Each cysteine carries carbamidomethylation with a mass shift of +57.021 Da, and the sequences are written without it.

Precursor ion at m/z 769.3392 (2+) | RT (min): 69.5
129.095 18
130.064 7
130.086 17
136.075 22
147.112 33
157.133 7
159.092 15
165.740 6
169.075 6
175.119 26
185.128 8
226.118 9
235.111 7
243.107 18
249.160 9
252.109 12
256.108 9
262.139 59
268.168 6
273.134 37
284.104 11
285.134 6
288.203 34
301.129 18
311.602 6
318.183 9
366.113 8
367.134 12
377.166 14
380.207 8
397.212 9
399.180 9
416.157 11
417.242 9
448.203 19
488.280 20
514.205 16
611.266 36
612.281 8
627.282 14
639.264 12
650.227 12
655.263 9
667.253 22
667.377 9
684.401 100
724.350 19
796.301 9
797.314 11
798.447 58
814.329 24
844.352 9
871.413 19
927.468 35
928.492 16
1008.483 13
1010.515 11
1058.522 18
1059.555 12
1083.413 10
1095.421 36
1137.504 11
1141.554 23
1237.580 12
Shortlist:
* NWDNHFIYADDK: 99%
Modifications: none
Precursor mass error: +0.3 ppm
Intensity explained: 40%
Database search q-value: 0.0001
Protein match: Uncharacterized protein (g.26515, A0A1B6G612)
Residues: 47-58
Neutral mass: 1536.664 Da
Assigned peaks:
262.139	y2
273.134	a2
611.266	y5
147.112	y1
814.329	b6
136.075	imm. Y
667.253	b5
724.350	y6
448.203	y4
871.413	y7
301.129	b2
130.086	y1-NH3
514.205	DNHF internal
159.092	imm. W
377.166	y3
1008.483	y8
367.134	DNH internal
639.264	a5
650.227	b5-NH3
284.104	b2-NH3
416.157	b3
399.180	NHF internal

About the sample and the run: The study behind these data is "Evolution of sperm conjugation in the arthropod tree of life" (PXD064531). Recorded for this sample: organism: Cuerna striata; material: spermatostyles (pooled from several males); extract: SDS-PAGE gel slice, in-gel tryptic digest; fraction: gel slice 3. The peptides come from proteins digested with trypsin. Instrument = Orbitrap Fusion Lumos.